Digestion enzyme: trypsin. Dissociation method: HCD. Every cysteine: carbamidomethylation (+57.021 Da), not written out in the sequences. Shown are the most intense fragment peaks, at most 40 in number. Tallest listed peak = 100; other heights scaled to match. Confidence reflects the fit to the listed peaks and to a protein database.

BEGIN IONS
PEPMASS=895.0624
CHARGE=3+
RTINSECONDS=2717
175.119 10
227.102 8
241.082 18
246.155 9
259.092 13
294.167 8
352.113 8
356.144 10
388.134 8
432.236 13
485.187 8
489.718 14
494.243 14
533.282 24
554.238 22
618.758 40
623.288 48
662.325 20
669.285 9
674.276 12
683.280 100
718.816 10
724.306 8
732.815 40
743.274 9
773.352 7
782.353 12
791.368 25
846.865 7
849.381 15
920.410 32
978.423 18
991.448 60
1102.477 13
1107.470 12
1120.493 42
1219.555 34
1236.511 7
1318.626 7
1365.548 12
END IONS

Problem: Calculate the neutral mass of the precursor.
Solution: From (m/z − 1.00728) × 3 we get 2682.165 Da.

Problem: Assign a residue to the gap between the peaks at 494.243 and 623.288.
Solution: The step is 129.045; glutamate (E) has residue mass 129.043 and matches it.

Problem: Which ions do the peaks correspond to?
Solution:
175.119  y1 +R
246.155  y2 +A
432.236  y3 +W
533.282  y4 +T
662.325  y5 +E
791.368  y6 +E
920.410  y7 +E
991.448  y8 +A
1120.493  y9 +E
1219.555  y10 +V
1318.626  y11 +V
294.167  b2 +HR
494.243  b4 +AE
623.288  b5 +E
849.381  b7 +PE
978.423  b8 +E
489.718  b8++
1107.470  b9 +E
554.238  b9++
1236.511  b10 +E
618.758  b10++
1365.548  b11 +E
683.280  b11++
732.815  b12++ +V
782.353  b13++ +V
846.865  b14++ +E
773.352  y6-H2O
1102.477  y9-H2O
674.276  b11-H2O++
724.306  b12-NH3++
227.102  internal EP
241.082  internal EE-H2O
259.092  internal EE
356.144  internal EEP
388.134  internal EEE
485.187  internal EEPE
743.274  internal PEEEEE

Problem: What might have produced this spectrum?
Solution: HRAEEPEEEEEVVEAEEETWAR
Confidence: confident

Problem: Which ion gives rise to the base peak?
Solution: That peak, m/z 683.280, is b11++: the first 11 residues (HRAEEPEEEEE), charge 2+.